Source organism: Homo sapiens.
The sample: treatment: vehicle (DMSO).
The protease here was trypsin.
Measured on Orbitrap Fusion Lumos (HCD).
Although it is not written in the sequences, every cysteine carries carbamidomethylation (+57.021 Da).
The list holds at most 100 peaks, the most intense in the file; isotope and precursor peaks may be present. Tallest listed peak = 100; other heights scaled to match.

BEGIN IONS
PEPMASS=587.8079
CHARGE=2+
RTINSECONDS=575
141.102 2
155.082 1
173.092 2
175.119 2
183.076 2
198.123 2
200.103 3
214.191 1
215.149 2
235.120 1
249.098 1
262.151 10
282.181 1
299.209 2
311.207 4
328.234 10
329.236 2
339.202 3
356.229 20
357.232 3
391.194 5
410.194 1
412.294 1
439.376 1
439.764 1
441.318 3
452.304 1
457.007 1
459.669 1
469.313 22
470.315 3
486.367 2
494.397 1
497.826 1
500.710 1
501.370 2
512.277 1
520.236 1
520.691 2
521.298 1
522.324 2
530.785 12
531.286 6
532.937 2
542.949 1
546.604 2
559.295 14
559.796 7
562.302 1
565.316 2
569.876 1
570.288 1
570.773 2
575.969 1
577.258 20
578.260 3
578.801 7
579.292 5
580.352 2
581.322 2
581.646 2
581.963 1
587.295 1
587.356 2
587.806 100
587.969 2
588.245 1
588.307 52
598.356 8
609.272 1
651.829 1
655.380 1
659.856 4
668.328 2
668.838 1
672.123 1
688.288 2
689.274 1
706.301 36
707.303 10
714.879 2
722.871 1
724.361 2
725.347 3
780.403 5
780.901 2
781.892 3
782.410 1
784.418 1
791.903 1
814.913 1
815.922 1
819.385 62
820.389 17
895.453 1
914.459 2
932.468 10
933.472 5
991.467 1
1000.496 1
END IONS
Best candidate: K(+114.04)LLEGEESR (confidence 99%)
Elemental formula: C48H83N15O19 | Calculated mass: 1173.5990 Da | Precursor error: +1.9 ppm | Matched intensity: 75% | Residues the ladder does not order: none
Fragment assignments: y1 175.119 | y2 262.151 | y3 391.194 | y4 520.236 | y5 577.258 | y6 706.301 | y7 819.385 | y7++ 410.194 | y8 932.468 | b2 356.229 | b3 469.313 | b4 598.356 | b5 655.380 | b6 784.418 | b8 1000.496 | y6-H2O 688.288 | y6-NH3 689.274 | y8-H2O 914.459 | b2-NH3 339.202 | b7-H2O 895.453 | a1 215.149 | a2 328.234 | a3 441.318 | p-H2O++ 578.801 | p-NH3++ 579.292 | p++ 587.806 | a2 M+1 329.236 | b2 M+1 357.232 | b3 M+1 470.315 | y5 M+1 578.260 | p++ M+1 588.307 | y6 M+1 707.303 | y7 M+1 820.389 | y8 M+1 933.472